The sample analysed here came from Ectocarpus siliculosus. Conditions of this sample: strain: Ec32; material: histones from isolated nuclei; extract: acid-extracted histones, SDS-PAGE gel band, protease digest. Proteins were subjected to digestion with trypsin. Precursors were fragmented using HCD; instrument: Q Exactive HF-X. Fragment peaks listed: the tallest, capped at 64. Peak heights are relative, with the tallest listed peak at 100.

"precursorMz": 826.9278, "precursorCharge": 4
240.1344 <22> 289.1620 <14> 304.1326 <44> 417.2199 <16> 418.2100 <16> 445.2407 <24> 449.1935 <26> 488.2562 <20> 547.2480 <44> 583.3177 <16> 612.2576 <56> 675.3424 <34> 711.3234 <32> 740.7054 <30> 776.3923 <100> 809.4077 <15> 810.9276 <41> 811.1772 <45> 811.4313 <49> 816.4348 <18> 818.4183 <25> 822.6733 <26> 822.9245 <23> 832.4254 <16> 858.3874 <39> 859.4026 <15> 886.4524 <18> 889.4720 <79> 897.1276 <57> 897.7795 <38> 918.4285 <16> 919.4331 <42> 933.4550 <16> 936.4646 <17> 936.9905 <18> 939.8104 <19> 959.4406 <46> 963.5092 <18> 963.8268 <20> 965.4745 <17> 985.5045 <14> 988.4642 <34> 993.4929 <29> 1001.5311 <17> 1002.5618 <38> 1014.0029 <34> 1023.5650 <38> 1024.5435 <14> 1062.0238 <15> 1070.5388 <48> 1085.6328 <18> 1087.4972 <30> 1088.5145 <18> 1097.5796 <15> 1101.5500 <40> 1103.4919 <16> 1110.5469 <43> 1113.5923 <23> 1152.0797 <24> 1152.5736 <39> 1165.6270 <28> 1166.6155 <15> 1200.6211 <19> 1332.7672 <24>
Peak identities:
b(3)-CH4SO+	240.1344
y(3)+	289.1620
b(3)+	304.1326
b(4)+	417.2199
y(4)+	418.2100
y(8)++	445.2407
b(5)+	488.2562
y(5)+	547.2480
y(10)++	583.3177
y(6)+	675.3424
y(19)+++	740.7054
y(7)+	776.3923
parent-CH4SO++++	810.9276
parent-CH4SO++++ isotope	811.1772
parent-CH4SO++++ 2nd isotope	811.4313
parent-NH3++++	822.6733
parent-NH3++++ isotope	822.9245
b(16)-H2O++	832.4254
y(8)+	889.4720
y(24)+++	897.1276
y(16)++	936.4646
y(25)+++	939.8104
y(26)+++	963.5092
y(17)++	993.4929
y(9)+	1002.5618
b(19)++	1014.0029
y(18)++	1062.0238
b(20)++	1070.5388
y(19)-H2O++	1101.5500
y(19)++	1110.5469
b(21)++	1152.0797
y(20)-NH3++	1152.5736
y(10)+	1165.6270
Candidates:
  GM[+15.9949]VLAKPGTITPHNTFESELYILTKEEGGR	high, 99%
Modifications: oxidation on M2 | Elemental formula: C146H234N38O47S | Calculated mass: 3303.6809 Da | Error: +0.4 ppm | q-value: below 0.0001 | Source protein: Elongation factor Tu, chloroplastic (tufA, D1J725) | Residues: 300-329 | Protein's organism: Ectocarpus siliculosus | Precursor neutral mass: 3303.682 Da | Residues whose order the peaks leave open: G1-V3, P7-T11, T15-E19, G28-R30